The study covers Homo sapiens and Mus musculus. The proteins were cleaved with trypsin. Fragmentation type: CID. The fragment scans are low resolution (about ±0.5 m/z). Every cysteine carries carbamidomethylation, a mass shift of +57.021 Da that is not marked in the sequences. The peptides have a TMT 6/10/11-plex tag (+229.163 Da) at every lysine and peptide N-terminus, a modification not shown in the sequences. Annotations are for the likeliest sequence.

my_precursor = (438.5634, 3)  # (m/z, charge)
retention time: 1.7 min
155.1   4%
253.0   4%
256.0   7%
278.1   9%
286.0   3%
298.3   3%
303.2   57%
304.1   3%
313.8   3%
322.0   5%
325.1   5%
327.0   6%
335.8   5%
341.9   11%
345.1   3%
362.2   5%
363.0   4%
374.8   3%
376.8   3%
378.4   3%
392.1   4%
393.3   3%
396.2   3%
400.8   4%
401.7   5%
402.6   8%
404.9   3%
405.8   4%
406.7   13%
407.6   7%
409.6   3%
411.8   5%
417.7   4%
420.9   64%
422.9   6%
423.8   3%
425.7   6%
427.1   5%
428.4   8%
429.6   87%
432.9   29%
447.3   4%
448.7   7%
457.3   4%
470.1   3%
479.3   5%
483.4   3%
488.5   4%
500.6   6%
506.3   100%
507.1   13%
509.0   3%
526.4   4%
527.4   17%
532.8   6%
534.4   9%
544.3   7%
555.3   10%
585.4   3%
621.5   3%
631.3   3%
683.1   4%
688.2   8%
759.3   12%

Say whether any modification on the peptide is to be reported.
Nope.

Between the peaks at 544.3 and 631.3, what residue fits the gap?
The separation is 87.0, consistent with serine (S) at residue mass 87.0.

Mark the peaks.
303.2 y2 +QR
555.3 y4 +HD
278.1 y4++
341.9 y6++ +GA
429.6 y8++ +SS
457.3 b2 +VQ
544.3 b3 +S
631.3 b4 +S
688.2 b5 +G
759.3 b6 +A
506.3 b8++ +HD
527.4 b3-NH3
432.9 precursor-H2O+++

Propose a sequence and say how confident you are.
VQSSGAHDQR, probability 95%

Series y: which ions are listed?
y2, y4, y6 and y8.

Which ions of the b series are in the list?
b2, b3, b4, b5, b6 and b8.

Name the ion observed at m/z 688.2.
m/z 688.2 = b5; the first 5 residues (VQSSG), charge 1+.